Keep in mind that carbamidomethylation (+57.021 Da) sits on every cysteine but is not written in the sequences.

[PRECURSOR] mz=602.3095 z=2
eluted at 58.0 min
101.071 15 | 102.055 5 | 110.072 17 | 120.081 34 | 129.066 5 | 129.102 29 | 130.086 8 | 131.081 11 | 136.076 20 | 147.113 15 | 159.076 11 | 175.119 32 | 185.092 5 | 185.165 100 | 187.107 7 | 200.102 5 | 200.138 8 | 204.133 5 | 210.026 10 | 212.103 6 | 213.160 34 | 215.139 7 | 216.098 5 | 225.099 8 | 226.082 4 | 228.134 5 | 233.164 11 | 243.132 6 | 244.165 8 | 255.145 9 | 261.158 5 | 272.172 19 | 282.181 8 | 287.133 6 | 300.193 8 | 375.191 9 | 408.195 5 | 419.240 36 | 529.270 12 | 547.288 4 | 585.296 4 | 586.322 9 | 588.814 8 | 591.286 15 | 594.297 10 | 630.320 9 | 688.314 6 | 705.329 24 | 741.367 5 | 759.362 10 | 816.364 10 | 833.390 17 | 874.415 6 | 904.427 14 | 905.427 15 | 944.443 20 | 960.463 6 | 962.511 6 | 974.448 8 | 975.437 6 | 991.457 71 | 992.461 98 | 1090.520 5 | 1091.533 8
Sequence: LVSAQNGDFPR
Posterior probability: 0.99
Modifications: none | Formula: C52H82N16O17 | Calculated mass: 1202.6044 Da | Precursor error: +0.1 ppm | Bond coverage: 9 of 10 | Order not shown by the fragments: G7-D8
Assigned peaks: [(101.071, "imm(Q)"), (120.081, "imm(F)"), (131.081, "SA-CO internal"), (159.076, "SA internal"), (175.119, "y1"), (185.165, "a2"), (187.107, "VS internal"), (200.102, "AQ internal"), (213.160, "b2"), (255.145, "y2-NH3"), (272.172, "y2"), (282.181, "b3-H2O"), (287.133, "SAQ internal"), (300.193, "b3"), (408.195, "y7-H2O^2"), (419.240, "y3"), (591.286, "y5"), (705.329, "y6"), (816.364, "y7-NH3"), (833.390, "y7"), (904.427, "y8"), (905.427, "y8 M+1"), (991.457, "y9"), (1090.520, "y10")]

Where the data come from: The sample was obtained from Mus musculus. The sample: genotype: wild type; material: intestine; extract: integral membrane fraction (carbonate-extracted); time: adult. Protein digestion was performed with trypsin.